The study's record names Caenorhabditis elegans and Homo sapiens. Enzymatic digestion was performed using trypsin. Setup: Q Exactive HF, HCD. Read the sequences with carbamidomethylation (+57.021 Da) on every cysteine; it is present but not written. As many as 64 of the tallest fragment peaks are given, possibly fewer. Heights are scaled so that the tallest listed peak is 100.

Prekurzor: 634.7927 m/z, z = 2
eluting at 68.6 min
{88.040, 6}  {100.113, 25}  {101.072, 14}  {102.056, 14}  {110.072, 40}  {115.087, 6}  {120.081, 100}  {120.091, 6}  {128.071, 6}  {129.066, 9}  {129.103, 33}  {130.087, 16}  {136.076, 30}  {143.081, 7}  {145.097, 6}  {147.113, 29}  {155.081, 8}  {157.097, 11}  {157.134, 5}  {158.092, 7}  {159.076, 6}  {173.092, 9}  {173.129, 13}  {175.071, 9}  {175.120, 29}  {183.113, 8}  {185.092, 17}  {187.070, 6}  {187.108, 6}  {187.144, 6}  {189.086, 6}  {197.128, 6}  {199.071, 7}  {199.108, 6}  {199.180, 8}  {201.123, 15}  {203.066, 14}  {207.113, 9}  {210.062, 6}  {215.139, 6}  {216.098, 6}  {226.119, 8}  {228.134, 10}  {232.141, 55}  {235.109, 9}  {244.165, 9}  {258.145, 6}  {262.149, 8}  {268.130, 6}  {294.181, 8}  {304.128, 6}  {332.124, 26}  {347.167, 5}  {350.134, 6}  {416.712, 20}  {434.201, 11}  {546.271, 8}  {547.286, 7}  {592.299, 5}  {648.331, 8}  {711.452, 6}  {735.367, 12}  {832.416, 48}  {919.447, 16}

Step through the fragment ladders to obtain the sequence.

The precursor m/z of 634.7927 at charge 2+ translates to a neutral mass of 1267.571 Da.

y ladder, starting at 19.018 for water plus a proton, read from the C-terminus:
y1 175.120: +156.102 = R
y2 232.141: +57.021 = G
y3 347.167: +115.026 = a mass that would fit D
y4 434.201: +87.034 = S
y5 547.286: +113.085 = L/I
y6 648.331: +101.045 = T
y7 735.367: +87.036 = S
y8 832.416: +97.049 = P
y9 919.447: +87.031 = S
Between the last y ion and the whole peptide (MH+): 349.13 = maybe W + Y; order not shown

b ladder (N-terminus first), start = proton (1.007):
b2 203.066: +202.059 = maybe A + M, or D + S; order not shown
b3 350.134: +147.068 = F

What the steps support is <202.059>FSPSTLS<115.026>GR; they leave the rest open. Read L as L or I.

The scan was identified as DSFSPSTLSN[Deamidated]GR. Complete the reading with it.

202.059 = DS (calculated 202.059)
115.026 = N[Deamidated] (calculated 115.027)
The peptide's calculated mass is 1267.568 Da.

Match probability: 0.99
Annotated peaks:
y1: 175.120
y2: 232.141
y3: 347.167
y4: 434.201
y5: 547.286
y6: 648.331
y7: 735.367
y8: 832.416
y8++: 416.712
y9: 919.447
b2: 203.066
b3: 350.134
y1-NH3: 158.092
b3-H2O: 332.124
a1: 88.040
a2: 175.071
int SP-CO: 157.097
int LS-CO: 173.129
int LS-H2O: 183.113
int SP: 185.092
int TL-CO: 187.144
int ST: 189.086
int TL-H2O: 197.128
int LS: 201.123
int SF-CO: 207.113
int TL: 215.139
int SF: 235.109
imm. F: 120.081